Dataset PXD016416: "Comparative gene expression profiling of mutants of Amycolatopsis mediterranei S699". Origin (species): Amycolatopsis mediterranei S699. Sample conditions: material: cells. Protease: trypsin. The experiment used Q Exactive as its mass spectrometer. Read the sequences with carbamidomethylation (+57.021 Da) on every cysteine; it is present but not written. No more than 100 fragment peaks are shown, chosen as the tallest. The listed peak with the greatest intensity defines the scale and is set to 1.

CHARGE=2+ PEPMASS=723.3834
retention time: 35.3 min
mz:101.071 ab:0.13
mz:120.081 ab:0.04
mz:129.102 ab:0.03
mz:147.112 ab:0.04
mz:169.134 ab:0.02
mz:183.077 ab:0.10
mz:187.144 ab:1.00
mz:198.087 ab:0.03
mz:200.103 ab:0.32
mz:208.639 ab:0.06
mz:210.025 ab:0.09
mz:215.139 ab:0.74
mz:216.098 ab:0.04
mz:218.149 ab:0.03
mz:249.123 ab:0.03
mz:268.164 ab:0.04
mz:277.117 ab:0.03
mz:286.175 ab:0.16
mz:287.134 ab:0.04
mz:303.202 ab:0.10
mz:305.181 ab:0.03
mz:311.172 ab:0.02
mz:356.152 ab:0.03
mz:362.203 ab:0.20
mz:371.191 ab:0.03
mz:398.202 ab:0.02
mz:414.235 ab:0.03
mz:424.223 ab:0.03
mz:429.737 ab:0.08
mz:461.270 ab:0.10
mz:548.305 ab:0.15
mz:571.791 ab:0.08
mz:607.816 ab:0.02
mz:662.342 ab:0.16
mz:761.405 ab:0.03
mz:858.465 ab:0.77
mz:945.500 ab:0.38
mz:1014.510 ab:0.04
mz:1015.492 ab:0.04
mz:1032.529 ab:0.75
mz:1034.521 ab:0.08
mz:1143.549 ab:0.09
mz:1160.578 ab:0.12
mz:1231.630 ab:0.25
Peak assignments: y1 +K = 147.112, y2 +A = 218.149, y3 +S = 305.181, y4 +G = 362.203, y5 +V = 461.270, y6 +S = 548.305, y7 +N = 662.342, y8 +V = 761.405, y9 +P = 858.465, y9²⁺ = 429.737, y10 +S = 945.500, y11 +S = 1032.529, y12 +Q = 1160.578, y13 +A = 1231.630, b2 +TL = 215.139, b3 +A = 286.175, b4 +Q = 414.235, y1-H2O = 129.102, y11-H2O = 1014.510, y11-NH3 = 1015.492, y12-NH3 = 1143.549, y12-H2O²⁺ = 571.791, b3-H2O = 268.164, a2 = 187.144, int(QS-H2O) = 198.087, int(AQ) = 200.103, int(QS) = 216.098, int(AQS) = 287.134, int(PVN) = 311.172, int(SSPV) = 371.191, int(SPVN) = 398.202, imm(Q) = 101.071
Assignment: TLAQSSPVNSVGSAK
ID confidence: confident
Also possible: none close
Mods: none | Elemental formula: C60H104N18O23 | Share of listed intensity explained: 90% | Bond coverage: 13 of 14 | Protein: Secreted protein (RAM_40730, A0A9R0P5C2) | Residues: 131-145 | Species: Amycolatopsis mediterranei | Observed mass: 1444.752 Da | Order not fixed by the main ion series: T1-L2